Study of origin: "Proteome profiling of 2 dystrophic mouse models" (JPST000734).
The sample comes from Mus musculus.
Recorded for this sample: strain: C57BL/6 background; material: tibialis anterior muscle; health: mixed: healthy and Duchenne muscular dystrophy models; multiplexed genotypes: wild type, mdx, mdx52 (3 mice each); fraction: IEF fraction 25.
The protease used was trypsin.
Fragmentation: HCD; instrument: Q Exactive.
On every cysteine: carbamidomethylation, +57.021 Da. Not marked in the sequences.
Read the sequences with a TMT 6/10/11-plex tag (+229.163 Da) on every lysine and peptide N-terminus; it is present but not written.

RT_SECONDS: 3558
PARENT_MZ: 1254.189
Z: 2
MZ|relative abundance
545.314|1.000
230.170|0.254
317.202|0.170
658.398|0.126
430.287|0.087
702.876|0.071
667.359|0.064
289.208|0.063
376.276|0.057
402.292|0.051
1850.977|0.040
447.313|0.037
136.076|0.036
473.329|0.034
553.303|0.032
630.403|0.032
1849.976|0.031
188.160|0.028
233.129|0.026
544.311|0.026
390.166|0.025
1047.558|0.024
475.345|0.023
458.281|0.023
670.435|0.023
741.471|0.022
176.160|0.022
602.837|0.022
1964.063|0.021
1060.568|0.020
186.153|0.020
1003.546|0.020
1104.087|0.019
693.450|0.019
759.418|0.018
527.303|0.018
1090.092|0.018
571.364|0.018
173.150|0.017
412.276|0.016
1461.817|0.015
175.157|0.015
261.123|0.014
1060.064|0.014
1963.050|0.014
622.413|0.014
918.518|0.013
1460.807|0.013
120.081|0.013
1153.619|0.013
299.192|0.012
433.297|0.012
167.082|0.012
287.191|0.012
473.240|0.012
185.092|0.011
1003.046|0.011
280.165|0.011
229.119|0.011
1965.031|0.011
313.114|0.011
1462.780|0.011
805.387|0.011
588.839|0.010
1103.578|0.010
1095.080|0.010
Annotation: 136.076 immonium Y | 167.082 int(PS-H2O) | 185.092 int(PS) | 229.119 int(LD) | 230.170 whole tag | 233.129 int(PY-CO) | 261.123 int(PY) | 289.208 a1 | 317.202 b1 | 390.166 int(PYE) | 402.292 a2 | 412.276 b2-H2O | 430.287 b2 | 527.303 b3-H2O | 545.314 b3 | 630.403 a4 | 658.398 b4 | 918.518 b6 | 1003.046 b15^2 | 1003.546 b15^2 iso1 | 1047.558 b7 | 1060.064 b16^2 | 1060.568 b16^2 iso1 | 1095.080 b17-NH3^2 | 1103.578 b17^2 | 1104.087 b17^2 iso1 | 1460.807 y13 | 1461.817 y13 iso1 | 1462.780 b10-NH3 | 1849.976 y16 | 1850.977 y16 iso1 | 1963.050 y17 | 1964.063 y17 iso1
First choice: SLDIPYEYLRPSLVENSVAI, strong, 90%
PTMs: only the fixed ones
Protein match: Polyunsaturated fatty acid lipoxygenase ALOX15 (Alox15, P39654)
Protein positions: 644-663
Stretches of unproven order: P5-Y6, Y8-E15, V18-I20